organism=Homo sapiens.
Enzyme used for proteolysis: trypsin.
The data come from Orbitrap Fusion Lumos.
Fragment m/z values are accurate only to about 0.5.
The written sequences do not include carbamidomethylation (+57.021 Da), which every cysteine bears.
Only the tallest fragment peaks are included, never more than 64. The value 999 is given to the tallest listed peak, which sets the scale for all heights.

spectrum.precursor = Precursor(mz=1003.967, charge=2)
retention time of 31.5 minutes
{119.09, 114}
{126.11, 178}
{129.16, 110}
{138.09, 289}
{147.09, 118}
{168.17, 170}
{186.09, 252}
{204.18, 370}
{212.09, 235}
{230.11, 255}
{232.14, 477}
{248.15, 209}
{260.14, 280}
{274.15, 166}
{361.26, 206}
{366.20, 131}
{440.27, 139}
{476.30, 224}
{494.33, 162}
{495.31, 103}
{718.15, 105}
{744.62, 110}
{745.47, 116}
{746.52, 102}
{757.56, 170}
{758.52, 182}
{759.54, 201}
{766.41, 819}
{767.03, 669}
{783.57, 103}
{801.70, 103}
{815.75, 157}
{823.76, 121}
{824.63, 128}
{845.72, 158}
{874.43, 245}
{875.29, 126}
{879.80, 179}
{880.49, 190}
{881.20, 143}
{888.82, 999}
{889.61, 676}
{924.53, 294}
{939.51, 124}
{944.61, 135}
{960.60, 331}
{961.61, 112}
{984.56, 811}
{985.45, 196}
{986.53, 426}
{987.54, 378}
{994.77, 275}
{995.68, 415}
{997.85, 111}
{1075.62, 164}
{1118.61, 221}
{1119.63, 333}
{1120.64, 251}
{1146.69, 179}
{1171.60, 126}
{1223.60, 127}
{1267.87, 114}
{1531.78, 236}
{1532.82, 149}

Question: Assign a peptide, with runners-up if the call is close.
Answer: CVTDPCQADTIRNDITK
Confidence in the match: 0.99

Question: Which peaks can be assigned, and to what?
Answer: y1-H2O at 129.16 | y1 at 147.09 | a2 at 232.14 | y2 at 248.15 | b2 at 260.14 | y3 or b3 at 361.26 | y4 or b4 at 476.30 | y12++ at 718.15 | y13-H2O++ or b13-H2O++ at 757.56 | y13++ or b13++ at 766.41 | y15++ at 874.43 | b15++ at 880.49 | y8 at 960.60 | y8 isotope at 961.61 | y9 at 1075.62 | y10 at 1146.69 | y13 at 1531.78 | y13 isotope at 1532.82

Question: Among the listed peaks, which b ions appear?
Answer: b2 and b15.

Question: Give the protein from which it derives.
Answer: Protein kinase C-binding protein NELL2 (NELL2, Q99435), residues 755 to 771.